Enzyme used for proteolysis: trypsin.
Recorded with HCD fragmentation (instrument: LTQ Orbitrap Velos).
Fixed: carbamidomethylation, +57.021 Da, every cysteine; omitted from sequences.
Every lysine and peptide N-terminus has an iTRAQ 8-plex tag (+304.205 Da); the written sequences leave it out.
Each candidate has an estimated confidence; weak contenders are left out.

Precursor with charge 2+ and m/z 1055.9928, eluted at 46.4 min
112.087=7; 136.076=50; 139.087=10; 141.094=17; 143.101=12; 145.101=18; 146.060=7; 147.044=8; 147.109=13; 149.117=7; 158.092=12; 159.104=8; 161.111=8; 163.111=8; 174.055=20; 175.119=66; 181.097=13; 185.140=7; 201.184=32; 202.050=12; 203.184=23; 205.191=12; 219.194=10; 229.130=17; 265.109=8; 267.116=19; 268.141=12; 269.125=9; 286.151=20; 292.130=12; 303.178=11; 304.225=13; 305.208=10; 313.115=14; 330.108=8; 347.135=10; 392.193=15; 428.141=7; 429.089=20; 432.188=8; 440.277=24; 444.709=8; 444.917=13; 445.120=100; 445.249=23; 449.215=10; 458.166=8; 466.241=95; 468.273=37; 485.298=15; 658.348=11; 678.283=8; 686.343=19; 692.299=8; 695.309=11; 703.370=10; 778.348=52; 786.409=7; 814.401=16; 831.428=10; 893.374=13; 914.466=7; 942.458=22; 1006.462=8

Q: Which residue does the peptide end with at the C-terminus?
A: The residue is arginine (R).

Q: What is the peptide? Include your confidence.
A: YW[+31.9898]QQVIDM[+15.9949]NDYQR
How sure: 90%

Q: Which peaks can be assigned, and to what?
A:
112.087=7 immonium R-NH3; 136.076=50 immonium Y; 139.087=10 unassigned; 141.094=17 unassigned; 143.101=12 unassigned; 145.101=18 unassigned; 146.060=7 unassigned; 147.044=8 unassigned; 147.109=13 unassigned; 149.117=7 unassigned; 158.092=12 y1-NH3; 159.104=8 unassigned; 161.111=8 unassigned; 163.111=8 unassigned; 174.055=20 unassigned; 175.119=66 y1; 181.097=13 unassigned; 185.140=7 unassigned; 201.184=32 unassigned; 202.050=12 unassigned; 203.184=23 unassigned; 205.191=12 unassigned; 219.194=10 unassigned; 229.130=17 unassigned; 265.109=8 unassigned; 267.116=19 unassigned; 268.141=12 unassigned; 269.125=9 unassigned; 286.151=20 y2-NH3; 292.130=12 unassigned; 303.178=11 y2; 304.225=13 unassigned; 305.208=10 whole tag; 313.115=14 unassigned; 330.108=8 unassigned; 347.135=10 unassigned; 392.193=15 unassigned; 428.141=7 unassigned; 429.089=20 unassigned; 432.188=8 unassigned; 440.277=24 a1; 444.709=8 unassigned; 444.917=13 unassigned; 445.120=100 unassigned; 445.249=23 unassigned; 449.215=10 y3-NH3; 458.166=8 unassigned; 466.241=95 y3; 468.273=37 b1; 485.298=15 unassigned; 658.348=11 a2; 678.283=8 y5-NH3; 686.343=19 b2; 692.299=8 unassigned; 695.309=11 y5; 703.370=10 unassigned; 778.348=52 y6-CH4SO; 786.409=7 a3; 814.401=16 b3; 831.428=10 unassigned; 893.374=13 y7-CH4SO; 914.466=7 a4; 942.458=22 b4; 1006.462=8 y8-CH4SO